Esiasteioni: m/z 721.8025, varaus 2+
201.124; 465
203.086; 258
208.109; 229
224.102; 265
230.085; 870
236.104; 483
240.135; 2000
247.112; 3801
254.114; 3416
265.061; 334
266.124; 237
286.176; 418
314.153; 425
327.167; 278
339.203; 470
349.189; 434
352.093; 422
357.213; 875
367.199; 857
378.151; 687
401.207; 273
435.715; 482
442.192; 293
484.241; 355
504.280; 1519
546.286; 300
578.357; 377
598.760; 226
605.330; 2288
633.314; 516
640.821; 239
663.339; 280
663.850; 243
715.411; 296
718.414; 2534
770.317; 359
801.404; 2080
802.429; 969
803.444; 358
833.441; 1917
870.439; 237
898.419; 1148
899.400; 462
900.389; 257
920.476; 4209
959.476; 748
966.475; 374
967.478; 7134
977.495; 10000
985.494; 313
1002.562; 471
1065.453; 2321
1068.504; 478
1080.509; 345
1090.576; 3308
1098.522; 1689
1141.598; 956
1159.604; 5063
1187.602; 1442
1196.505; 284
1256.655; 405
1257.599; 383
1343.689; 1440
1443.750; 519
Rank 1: VM(+15.99)MPS(+79.97)PASSMFR(+6.02) [99%]
Modified residues: oxidation on M2, phosphorylation on S5 and a heavy SILAC label on R12; Formula: C51[13C]6H94N15O20PS3; Backbone bonds with an ion: 5 of 11; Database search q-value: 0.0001; Protein: YY1-associated protein 1 (YY1AP1, Q9H869); Location: 557-568; Neutral mass: 1441.590 Da
Identified fragments: 546.286 = y4 | 633.314 = y5 | 801.404 = y7 | 401.207 = y7 2+ | 1065.453 = y9 | 1196.505 = y10 | 598.760 = y10 2+ | 247.112 = b2 | 378.151 = b3 | 870.439 = y8-H3PO4 | 435.715 = y8-H3PO4 2+ | 967.478 = y9-H3PO4 | 484.241 = y9-H3PO4 2+ | 1098.522 = y10-H3PO4 | 314.153 = b3-CH4SO

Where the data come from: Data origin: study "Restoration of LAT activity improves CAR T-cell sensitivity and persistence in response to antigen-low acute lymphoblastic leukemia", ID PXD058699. The biological material was derived from Homo sapiens. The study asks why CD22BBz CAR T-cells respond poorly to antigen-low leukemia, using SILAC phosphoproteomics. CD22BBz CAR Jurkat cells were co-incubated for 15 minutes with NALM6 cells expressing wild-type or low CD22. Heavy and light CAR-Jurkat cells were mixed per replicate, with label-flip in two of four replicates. Digestion enzyme: trypsin. Spectra were acquired on Q Exactive HF-X. Note that fragments of known charge are reported as if singly charged.